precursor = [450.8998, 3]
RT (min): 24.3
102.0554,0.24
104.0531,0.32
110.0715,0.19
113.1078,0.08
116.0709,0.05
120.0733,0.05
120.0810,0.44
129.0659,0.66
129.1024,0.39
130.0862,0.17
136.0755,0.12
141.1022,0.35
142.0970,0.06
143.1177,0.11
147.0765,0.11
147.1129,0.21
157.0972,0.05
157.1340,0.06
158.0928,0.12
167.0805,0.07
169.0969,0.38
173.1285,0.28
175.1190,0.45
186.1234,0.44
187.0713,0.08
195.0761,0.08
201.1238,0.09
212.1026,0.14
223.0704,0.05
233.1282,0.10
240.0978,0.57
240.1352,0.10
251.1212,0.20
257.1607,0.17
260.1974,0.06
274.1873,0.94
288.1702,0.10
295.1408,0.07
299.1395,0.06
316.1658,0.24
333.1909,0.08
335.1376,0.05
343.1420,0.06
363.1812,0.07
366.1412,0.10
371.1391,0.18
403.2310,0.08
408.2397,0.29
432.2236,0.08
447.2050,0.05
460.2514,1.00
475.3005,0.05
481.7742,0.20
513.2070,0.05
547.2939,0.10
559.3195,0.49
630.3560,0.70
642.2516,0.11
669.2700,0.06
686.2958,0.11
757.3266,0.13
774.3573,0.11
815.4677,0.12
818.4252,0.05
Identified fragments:
* 175.1190 = y1 +R
* 274.1873 = y2 +V
* 403.2310 = y3 +E
* 460.2514 = y4 +G
* 559.3195 = y5 +V
* 630.3560 = y6 +A
* 815.4677 = y7 +K[+57.0215]
* 408.2397 = y7^2
* 481.7742 = y8^2 +F
* 547.2939 = y9^2 +M
* 158.0928 = y1-NH3
* 257.1607 = y2-NH3
* 240.0978 = b2-H2O
* 371.1391 = b3-H2O
* 774.3573 = b6-H2O
* 102.0554 = a1
* 129.1024 = int. VG-CO
* 157.0972 = int. VG
* 187.0713 = int. GE
* 333.1909 = int. FK[+57.0215]
* 104.0531 = immonium M
* 120.0810 = immonium F
Match: EQMFK[+57.0215]AVGEVR (90%)
Modified residues: carbamidomethylation on K5
Molecular formula: C58H95N17O18S
Precursor mass error: +1.0 ppm
Bonds covered: 9 of 10
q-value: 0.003
Precursor neutral mass: 1349.678 Da
Order taken from the database: E1-Q2

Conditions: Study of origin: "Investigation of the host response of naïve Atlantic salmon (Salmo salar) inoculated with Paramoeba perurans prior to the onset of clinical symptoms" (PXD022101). The analysed material came from Salmo salar. Serum diluted in Tris/SDS buffer, reduced with DTT, FASP clean-up, iodoacetamide alkylation, trypsin digestion, C18 StageTip desalting; 60 min C18 nanoLC gradient, Q Exactive data-dependent top-12 HCD, label-free. The protease here was trypsin. Recorded with HCD fragmentation (instrument: Q Exactive).